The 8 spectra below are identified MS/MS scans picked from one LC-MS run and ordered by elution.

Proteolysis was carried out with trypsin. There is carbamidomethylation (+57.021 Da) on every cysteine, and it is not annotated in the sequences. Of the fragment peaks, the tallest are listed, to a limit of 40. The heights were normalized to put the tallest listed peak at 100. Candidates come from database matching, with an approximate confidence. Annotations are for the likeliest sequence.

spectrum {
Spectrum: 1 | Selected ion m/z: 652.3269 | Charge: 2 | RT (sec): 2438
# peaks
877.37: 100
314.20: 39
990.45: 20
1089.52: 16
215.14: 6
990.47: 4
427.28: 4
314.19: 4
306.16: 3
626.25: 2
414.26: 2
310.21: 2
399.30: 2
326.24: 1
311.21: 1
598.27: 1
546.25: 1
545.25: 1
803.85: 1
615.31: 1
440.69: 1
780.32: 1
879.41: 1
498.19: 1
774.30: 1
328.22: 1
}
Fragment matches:
y2	306.16
y6	780.32
y7	877.37
y8	990.45
y9	1089.52
y9²⁺	545.25
b2	215.14
b3	314.20
b4	427.28
a4	399.30
internal VLP	310.21
internal IVL	326.24
Sequence: TIVLPETEDMR
ID confidence: very strong
PTMs: none
Mass error: -7.4 ppm

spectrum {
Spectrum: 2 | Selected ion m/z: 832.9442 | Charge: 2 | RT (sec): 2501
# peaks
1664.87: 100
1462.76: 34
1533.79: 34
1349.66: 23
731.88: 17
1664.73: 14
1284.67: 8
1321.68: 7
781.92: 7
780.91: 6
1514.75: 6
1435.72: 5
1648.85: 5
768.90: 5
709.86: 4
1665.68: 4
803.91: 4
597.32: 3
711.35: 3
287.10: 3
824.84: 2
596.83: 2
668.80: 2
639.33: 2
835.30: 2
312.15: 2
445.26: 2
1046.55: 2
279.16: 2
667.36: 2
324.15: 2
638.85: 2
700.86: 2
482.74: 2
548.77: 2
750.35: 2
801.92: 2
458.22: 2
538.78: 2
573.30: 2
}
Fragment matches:
y4	445.26
b13	1349.66
b14	1462.76
b14²⁺	731.88
b15	1533.79
y15-NH3²⁺	780.91
a13	1321.68
precursor	1664.87
Sequence: SAELTGHKPAEVEIAL
ID confidence: strong
PTMs: none
Mass error: -2.6 ppm

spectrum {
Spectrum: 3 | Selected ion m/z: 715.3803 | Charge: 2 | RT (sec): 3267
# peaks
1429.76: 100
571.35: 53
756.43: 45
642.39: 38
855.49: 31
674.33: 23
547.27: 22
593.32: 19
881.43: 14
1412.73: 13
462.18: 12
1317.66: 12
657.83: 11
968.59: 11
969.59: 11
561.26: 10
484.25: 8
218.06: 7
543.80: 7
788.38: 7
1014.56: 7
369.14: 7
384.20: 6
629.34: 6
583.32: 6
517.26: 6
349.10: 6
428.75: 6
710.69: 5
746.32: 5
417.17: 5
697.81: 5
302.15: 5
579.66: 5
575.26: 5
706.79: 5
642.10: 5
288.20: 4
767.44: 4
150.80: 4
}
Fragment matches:
y2	288.20
y5	571.35
y6	642.39
y7	756.43
y8	855.49
y9	968.59
y11²⁺	593.32
b3	302.15
b4	462.18
b5	575.26
b6	674.33
b7	788.38
a5	547.27
precursor	1429.76
internal GC	218.06
internal MGC	349.10
y9 13C	969.59
Sequence: LMGCLVNAPSVIR
ID confidence: very strong
PTMs: only the fixed ones
Mass error: -8.4 ppm

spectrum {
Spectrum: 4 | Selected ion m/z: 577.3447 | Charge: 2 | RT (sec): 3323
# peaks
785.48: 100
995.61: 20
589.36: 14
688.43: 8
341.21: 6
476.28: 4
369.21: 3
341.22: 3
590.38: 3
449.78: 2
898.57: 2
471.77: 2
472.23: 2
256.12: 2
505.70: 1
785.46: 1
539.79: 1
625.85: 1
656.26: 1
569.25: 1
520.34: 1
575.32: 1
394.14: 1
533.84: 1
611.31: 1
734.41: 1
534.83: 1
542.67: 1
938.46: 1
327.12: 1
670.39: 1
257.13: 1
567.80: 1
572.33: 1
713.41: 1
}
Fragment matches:
y4	476.28
y5	589.36
y6	688.43
y7	785.48
y8	898.57
y8²⁺	449.78
y9	995.61
y10²⁺	533.84
b3	256.12
b4	369.21
y5-NH3	572.33
internal PLPVL	520.34
Sequence: SAPLPVLSTLR
ID confidence: very strong
PTMs: none
Mass error: -10.2 ppm

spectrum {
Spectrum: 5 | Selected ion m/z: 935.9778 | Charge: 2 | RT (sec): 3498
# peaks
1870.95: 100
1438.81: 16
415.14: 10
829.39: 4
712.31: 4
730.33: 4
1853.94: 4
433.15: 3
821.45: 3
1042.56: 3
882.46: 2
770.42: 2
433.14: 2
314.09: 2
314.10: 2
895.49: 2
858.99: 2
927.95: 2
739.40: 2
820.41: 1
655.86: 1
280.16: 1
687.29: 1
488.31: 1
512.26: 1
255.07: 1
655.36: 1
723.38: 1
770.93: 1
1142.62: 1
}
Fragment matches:
y4	488.31
y6	739.40
y8	895.49
y9	1042.56
y13	1438.81
y14²⁺	770.42
b4	433.15
b7	730.33
b8	829.39
y7-NH3	821.45
b3-H2O	314.10
b4-H2O	415.14
b7-H2O	712.31
precursor	1870.95
Sequence: DDTTPTVVFGVNHDILK
ID confidence: strong
PTMs: none
Mass error: -3.3 ppm

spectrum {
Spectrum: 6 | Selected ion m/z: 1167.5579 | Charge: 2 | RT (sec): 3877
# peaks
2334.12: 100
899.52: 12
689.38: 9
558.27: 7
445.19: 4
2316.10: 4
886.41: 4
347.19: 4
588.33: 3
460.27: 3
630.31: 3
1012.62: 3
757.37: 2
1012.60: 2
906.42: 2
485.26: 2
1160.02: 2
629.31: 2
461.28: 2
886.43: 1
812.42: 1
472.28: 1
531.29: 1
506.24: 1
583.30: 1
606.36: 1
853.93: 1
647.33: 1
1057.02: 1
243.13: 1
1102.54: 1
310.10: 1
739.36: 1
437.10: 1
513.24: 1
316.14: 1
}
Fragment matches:
y3	347.19
y4	460.27
y5	588.33
y6	689.38
y8	899.52
y9	1012.60
b4	445.19
b5	558.27
b6	629.31
b7	757.37
b8	886.41
b7-H2O	739.36
Sequence: SDIEIAQECEM[Oxidation]LPITQIAEK
ID confidence: very strong
PTMs: oxidation on M11
Mass error: -5.1 ppm

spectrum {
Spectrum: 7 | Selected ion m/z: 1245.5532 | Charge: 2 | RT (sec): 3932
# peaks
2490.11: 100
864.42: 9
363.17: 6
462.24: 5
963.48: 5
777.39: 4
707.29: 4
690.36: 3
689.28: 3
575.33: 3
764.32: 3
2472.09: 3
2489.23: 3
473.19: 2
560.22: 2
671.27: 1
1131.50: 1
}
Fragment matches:
y3	363.17
y4	462.24
y5	575.33
y6	690.36
y7	777.39
y8	864.42
y9	963.48
b5	473.19
b6	560.22
b7	707.29
b8	764.32
b7-H2O	689.28
Sequence: AASNESFGYNEDEIVSSDIVGMR
ID confidence: very strong
PTMs: none
Mass error: -3.9 ppm

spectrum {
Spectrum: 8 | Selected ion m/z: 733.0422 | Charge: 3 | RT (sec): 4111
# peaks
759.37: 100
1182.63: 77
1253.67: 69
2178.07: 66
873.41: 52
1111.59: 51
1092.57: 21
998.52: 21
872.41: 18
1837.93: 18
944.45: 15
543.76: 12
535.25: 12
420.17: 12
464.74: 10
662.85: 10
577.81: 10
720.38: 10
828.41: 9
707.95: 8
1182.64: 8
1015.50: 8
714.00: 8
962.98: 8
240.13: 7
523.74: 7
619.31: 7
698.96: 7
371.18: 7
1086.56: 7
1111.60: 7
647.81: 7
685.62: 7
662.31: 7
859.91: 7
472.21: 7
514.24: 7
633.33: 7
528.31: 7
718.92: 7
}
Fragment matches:
y5	662.31
y6	759.37
y7	873.41
y8	944.45
y9	1015.50
y10²⁺	543.76
b10	998.52
b11	1111.60
b12	1182.64
b13	1253.67
b14²⁺	662.85
y6-H2O²⁺	371.18
y10-NH3²⁺	535.25
Sequence: VADIKGVEDAIAAANPDWSVR
ID confidence: strong
PTMs: none
Mass error: -5.8 ppm